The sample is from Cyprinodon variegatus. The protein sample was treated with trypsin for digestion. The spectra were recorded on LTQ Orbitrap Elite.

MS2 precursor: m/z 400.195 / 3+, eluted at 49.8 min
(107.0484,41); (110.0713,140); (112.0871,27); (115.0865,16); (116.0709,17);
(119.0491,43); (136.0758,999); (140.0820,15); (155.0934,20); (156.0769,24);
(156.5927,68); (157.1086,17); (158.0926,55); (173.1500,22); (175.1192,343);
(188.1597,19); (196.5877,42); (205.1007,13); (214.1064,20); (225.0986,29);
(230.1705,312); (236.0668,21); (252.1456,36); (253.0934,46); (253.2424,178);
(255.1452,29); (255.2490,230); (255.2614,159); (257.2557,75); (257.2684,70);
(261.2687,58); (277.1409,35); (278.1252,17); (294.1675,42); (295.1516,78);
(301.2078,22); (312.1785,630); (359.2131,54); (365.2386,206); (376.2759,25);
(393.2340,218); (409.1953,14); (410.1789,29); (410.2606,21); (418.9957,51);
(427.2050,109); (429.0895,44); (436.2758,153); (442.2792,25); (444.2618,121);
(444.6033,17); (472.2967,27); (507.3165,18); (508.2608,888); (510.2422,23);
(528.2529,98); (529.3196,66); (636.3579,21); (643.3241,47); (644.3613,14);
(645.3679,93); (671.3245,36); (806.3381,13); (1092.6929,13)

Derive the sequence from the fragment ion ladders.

The neutral mass calculated from the precursor m/z 400.195 and charge 3+ is 1197.563 Da.

Stepping through the y ions from the C-terminus, beginning from water plus a proton (19.018):
y1 175.1192: +156.1014 = R
y2 312.1785: +137.0593 = H
y3 427.2050: +115.0265 = D
y4 528.2529: +101.0479 = T
y6 806.3381: +278.0852 = a gap (could be D + Y, or M + M(+15.99), in either order)
MH+ exceeds the last y ion by 392.23, corresponding to Y with the terminal +229.16

Reading the b ions from the N-terminus, with a proton (1.007) as the start:
b1 393.2340: +392.2267 = Y with the terminal +229.16
b2 508.2608: +115.0268 = D
b3 671.3245: +163.0637 = Y

The spectrum is assigned to [TMT6plex]-YDYTDHR, calculated mass 1197.562 Da.

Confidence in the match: secure
Annotation: 136.0758 is immonium Y, 508.2608 is b2, 312.1785 is y2, 175.1192 is y1, 230.1705 is whole tag, 393.2340 is b1, 365.2386 is a1, 110.0713 is immonium H, 427.2050 is y3, 528.2529 is y4, 295.1516 is y2-NH3, 156.5927 is y2(2+), 158.0926 is y1-NH3, 643.3241 is a3, 253.0934 is internal-DH, 294.1675 is y2-H2O, 671.3245 is b3, 410.1789 is y3-NH3, 225.0986 is internal-DH-CO, 112.0871 is immonium R-NH3, 510.2422 is y4-H2O, 214.1064 is y3(2+), 157.1086 is y1-H2O, 409.1953 is y3-H2O, 806.3381 is y6, 205.1007 is y3-H2O(2+)